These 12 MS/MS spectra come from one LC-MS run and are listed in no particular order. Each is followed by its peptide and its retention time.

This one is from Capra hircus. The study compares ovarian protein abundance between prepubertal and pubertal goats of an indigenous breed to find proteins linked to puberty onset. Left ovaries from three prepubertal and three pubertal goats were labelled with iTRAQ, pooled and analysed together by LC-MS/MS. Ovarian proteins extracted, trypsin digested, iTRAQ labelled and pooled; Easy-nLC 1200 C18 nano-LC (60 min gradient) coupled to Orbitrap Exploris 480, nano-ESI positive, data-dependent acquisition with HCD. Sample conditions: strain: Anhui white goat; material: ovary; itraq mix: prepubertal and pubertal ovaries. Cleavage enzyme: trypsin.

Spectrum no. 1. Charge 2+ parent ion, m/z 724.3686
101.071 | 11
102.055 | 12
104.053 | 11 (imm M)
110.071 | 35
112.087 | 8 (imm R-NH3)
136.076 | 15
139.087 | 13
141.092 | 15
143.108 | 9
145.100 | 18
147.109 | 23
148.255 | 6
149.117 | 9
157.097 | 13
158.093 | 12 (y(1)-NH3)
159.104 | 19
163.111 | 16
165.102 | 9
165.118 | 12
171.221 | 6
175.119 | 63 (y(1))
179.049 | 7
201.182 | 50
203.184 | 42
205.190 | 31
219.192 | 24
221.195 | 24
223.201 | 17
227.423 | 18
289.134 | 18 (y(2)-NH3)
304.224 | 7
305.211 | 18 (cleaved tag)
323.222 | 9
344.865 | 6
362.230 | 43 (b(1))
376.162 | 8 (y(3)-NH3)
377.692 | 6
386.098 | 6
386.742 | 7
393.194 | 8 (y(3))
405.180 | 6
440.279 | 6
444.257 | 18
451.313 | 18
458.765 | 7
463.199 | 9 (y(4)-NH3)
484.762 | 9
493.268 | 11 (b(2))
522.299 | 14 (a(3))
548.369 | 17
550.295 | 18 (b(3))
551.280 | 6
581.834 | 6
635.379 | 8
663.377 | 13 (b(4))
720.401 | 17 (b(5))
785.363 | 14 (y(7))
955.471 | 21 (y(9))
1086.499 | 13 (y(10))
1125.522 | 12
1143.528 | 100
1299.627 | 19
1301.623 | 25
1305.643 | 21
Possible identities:
- (+304.21)-GMGLGFTSSMR, 99%
RT: 41.6 min

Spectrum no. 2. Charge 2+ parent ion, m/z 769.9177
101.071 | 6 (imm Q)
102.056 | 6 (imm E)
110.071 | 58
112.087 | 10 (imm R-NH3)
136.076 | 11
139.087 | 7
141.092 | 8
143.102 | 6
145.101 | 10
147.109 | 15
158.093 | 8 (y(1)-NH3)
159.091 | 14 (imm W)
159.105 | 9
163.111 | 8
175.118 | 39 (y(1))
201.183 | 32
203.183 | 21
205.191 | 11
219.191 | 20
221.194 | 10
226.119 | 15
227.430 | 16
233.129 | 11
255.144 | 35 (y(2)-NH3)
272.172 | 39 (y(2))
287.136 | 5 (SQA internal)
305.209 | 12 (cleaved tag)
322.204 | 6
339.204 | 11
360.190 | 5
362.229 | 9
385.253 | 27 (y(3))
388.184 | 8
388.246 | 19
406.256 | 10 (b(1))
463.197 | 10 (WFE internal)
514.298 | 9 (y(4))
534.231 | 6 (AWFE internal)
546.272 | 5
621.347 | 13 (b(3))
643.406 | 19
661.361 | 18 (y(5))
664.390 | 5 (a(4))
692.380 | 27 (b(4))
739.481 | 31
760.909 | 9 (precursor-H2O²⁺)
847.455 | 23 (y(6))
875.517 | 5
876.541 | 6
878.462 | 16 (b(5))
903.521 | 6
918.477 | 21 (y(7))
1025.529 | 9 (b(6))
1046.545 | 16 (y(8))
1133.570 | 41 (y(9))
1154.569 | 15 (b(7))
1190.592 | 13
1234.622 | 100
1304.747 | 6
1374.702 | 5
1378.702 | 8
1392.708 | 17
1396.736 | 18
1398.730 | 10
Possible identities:
- (+304.21)-TSQAWFEIPR, 99%
RT: 47.1 min

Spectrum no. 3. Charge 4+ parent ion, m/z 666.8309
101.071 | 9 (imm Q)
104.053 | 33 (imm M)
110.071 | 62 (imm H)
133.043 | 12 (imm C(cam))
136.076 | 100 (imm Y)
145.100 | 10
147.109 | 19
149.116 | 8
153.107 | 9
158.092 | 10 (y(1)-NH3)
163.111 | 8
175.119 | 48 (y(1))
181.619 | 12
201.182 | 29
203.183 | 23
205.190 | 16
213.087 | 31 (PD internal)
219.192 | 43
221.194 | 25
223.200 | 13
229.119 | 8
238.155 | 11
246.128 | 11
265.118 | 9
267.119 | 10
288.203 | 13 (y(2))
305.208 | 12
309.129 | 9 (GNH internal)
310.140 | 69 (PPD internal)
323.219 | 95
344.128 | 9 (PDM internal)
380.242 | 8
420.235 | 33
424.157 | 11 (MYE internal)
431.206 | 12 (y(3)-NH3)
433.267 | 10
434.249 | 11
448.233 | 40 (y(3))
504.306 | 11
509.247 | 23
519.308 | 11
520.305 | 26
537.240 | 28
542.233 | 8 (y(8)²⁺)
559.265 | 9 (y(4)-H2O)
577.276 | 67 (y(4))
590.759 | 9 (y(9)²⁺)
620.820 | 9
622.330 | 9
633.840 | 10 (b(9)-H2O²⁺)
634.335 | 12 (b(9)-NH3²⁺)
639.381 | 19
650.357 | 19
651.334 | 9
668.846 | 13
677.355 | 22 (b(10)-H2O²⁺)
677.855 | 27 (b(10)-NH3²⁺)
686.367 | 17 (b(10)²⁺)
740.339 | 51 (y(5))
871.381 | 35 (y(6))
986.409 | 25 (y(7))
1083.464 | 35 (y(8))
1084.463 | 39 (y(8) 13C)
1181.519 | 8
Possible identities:
- (+304.21)-LDGNHITQTSLPPDMYEC(+57.02)LR, 98%
RT: 40.0 min

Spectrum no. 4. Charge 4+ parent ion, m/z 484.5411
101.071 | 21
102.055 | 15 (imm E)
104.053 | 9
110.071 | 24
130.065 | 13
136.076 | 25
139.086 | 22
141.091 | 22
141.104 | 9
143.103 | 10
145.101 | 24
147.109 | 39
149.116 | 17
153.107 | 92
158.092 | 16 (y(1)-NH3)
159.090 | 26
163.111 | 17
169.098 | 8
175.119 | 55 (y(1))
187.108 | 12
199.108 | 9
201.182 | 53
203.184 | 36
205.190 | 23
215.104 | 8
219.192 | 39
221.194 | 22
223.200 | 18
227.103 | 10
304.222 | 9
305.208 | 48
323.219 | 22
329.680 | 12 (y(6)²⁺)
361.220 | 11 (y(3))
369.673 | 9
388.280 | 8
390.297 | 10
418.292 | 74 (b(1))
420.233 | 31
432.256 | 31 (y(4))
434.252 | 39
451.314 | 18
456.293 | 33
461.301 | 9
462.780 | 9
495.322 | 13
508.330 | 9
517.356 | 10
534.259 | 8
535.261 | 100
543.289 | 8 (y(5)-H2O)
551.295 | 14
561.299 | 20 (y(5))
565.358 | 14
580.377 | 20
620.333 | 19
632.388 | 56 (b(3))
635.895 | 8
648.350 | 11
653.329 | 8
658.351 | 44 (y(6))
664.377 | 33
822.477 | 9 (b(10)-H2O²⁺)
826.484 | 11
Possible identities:
- (+304.21)-IVDVK(+304.21)NPEASVR, 99%
RT: 34.9 min

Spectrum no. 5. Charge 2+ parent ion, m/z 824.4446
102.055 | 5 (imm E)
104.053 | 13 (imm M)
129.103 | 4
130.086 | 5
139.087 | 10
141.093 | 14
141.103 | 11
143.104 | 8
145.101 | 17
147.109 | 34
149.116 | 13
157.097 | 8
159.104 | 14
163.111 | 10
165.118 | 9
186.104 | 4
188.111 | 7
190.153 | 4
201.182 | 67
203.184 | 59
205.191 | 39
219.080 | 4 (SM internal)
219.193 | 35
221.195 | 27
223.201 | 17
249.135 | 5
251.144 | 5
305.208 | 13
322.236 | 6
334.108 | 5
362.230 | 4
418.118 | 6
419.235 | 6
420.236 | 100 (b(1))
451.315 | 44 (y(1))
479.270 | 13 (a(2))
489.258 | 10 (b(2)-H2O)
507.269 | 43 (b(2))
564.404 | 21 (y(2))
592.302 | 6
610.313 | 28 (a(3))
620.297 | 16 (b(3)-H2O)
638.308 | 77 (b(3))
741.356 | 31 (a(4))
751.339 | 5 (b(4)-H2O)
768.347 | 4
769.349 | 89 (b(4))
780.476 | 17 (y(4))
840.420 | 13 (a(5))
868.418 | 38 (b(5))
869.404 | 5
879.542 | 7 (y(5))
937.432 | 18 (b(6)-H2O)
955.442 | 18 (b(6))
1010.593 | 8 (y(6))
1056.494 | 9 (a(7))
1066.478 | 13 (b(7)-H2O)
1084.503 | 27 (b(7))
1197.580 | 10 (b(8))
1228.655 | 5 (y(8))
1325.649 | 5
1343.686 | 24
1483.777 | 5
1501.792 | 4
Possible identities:
- (+304.21)-DSMMVSELK(+304.21), 99%
RT: 39.8 min

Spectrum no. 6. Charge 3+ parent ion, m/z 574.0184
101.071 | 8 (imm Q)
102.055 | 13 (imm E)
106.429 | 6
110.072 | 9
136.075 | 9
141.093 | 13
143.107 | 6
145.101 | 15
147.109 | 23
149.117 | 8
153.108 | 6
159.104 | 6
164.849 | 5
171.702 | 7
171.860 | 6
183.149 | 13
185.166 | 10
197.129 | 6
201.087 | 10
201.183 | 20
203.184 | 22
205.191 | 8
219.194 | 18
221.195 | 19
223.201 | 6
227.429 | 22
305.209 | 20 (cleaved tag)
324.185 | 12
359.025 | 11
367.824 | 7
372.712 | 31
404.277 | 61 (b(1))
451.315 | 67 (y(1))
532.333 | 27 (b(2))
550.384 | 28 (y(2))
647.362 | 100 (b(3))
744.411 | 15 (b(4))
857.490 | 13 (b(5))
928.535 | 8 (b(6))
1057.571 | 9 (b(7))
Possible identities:
- (+304.21)-VQDPLAELVK(+304.21), 99%
RT: 50.8 min

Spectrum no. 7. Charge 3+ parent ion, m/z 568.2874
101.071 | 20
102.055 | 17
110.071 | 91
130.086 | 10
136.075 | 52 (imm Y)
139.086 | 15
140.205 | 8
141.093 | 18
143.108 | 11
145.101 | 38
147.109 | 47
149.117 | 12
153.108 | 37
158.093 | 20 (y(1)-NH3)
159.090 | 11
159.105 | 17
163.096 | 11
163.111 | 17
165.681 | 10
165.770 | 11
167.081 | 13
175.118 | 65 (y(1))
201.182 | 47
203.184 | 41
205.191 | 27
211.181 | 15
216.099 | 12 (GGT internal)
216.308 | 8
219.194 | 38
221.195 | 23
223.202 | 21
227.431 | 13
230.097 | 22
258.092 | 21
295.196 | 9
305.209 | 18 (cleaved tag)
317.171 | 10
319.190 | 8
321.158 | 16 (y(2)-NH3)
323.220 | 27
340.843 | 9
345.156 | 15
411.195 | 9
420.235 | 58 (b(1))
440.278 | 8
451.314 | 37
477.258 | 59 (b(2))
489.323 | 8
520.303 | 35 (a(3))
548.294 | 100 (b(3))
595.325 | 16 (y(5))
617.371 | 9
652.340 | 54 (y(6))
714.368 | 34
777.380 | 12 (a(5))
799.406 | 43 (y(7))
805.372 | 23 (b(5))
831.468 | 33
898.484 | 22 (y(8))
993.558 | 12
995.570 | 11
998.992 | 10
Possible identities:
- (+304.21)-DGAPC(+57.02)VFGGTVYR, 99%
RT: 39.5 min

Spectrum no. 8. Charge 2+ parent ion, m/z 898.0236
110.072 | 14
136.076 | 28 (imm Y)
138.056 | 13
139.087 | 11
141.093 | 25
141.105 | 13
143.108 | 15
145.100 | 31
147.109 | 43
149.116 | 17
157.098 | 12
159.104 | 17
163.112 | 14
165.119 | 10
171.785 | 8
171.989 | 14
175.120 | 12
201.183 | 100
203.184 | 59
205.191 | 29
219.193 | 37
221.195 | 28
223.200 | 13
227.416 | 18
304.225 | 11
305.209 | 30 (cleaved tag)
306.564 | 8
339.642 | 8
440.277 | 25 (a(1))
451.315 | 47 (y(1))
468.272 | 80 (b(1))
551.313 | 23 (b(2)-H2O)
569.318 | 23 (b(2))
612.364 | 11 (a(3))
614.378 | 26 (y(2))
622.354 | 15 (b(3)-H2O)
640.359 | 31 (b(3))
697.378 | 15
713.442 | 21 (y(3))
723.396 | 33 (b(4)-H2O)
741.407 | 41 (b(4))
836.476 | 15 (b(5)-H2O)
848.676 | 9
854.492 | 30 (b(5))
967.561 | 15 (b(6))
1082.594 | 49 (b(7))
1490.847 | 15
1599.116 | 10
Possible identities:
- (+304.21)-YTATLLDVYK(+304.21), 99%
RT: 48.5 min

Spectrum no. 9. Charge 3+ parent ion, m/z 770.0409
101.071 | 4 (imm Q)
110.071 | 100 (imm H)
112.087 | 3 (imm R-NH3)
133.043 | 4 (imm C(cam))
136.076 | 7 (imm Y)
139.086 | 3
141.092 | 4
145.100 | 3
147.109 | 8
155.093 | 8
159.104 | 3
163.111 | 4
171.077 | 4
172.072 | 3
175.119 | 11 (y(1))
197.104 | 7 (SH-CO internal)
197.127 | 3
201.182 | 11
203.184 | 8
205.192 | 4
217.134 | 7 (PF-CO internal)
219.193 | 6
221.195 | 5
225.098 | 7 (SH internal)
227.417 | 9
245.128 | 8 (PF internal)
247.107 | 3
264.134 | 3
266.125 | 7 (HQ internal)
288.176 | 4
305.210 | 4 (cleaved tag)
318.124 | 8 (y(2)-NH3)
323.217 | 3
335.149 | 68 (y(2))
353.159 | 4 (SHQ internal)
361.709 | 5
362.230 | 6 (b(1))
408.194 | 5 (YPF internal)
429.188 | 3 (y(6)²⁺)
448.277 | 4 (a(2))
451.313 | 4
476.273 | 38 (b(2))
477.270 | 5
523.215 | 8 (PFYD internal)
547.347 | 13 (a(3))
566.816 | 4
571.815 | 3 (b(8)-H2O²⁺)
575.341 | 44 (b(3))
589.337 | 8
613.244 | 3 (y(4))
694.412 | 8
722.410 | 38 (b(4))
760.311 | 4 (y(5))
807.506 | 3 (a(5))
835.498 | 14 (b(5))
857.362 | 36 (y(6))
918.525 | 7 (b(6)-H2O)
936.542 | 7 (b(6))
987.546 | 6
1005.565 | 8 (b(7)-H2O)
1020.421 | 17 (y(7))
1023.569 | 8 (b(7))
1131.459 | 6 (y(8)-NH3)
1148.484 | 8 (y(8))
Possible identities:
- (+304.21)-GNVFLTSHQYPFYDC(+57.02)R, 99%
RT: 44.5 min

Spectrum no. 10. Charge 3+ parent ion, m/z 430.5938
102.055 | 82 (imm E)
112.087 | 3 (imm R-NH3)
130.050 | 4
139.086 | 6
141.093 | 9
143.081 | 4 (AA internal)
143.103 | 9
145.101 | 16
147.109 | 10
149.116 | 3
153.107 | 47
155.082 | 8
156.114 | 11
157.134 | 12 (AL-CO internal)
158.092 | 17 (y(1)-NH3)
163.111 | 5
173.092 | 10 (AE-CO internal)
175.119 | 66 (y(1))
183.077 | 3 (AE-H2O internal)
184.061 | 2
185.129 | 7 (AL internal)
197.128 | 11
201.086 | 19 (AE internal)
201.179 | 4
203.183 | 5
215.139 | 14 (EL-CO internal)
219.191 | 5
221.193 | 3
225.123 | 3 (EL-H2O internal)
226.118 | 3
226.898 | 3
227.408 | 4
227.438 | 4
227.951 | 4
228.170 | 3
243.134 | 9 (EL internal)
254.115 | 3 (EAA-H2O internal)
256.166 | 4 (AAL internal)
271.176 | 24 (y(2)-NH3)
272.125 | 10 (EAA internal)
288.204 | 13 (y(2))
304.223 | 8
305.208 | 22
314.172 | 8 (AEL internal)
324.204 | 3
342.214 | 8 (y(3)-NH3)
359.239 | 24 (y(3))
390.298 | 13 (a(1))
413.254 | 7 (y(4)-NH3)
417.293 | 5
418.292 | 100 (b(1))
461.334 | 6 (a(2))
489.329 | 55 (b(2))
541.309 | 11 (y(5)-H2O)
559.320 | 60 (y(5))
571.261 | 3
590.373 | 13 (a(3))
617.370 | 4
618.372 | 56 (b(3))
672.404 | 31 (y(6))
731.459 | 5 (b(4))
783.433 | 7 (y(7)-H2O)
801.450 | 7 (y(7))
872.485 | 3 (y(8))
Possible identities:
- (+304.21)-LAELEAALR, 99%
RT: 56.6 min

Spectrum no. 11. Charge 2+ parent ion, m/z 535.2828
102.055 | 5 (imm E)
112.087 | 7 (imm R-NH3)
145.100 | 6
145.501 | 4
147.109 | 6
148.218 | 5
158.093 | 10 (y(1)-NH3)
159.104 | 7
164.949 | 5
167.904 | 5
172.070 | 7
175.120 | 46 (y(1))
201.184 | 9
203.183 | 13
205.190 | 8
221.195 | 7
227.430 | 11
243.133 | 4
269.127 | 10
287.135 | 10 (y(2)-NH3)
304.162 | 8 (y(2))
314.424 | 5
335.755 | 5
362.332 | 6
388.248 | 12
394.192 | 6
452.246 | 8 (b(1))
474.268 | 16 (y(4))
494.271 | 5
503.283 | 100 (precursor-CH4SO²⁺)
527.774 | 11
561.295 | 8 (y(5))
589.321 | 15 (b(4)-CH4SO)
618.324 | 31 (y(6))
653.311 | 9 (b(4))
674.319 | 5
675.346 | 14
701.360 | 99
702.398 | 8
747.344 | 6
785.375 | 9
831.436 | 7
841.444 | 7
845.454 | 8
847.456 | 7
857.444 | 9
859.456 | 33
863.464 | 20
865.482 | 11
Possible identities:
- (+304.21)-M(+15.99)GSGIER, 99%
RT: 17.9 min

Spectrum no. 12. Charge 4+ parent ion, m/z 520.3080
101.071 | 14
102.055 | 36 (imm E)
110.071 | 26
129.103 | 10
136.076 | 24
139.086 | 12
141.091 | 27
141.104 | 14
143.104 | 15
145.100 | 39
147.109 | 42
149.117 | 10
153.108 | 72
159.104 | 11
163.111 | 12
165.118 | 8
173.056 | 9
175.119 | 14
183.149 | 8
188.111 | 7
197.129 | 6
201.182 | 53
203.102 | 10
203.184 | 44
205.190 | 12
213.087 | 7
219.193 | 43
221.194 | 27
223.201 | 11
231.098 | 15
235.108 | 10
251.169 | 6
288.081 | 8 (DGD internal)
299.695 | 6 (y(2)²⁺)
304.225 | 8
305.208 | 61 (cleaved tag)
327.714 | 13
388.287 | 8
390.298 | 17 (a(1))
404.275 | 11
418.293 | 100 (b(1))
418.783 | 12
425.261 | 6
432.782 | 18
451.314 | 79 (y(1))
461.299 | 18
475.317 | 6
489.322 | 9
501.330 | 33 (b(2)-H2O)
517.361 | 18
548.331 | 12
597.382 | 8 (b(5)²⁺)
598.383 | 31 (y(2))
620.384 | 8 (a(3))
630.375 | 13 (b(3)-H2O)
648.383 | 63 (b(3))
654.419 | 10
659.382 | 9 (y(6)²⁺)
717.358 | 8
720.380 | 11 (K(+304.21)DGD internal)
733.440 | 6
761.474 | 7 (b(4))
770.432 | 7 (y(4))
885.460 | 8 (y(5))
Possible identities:
- (+304.21)-ITEIK(+304.21)DGDFK(+304.21), 99%
RT: 40.2 min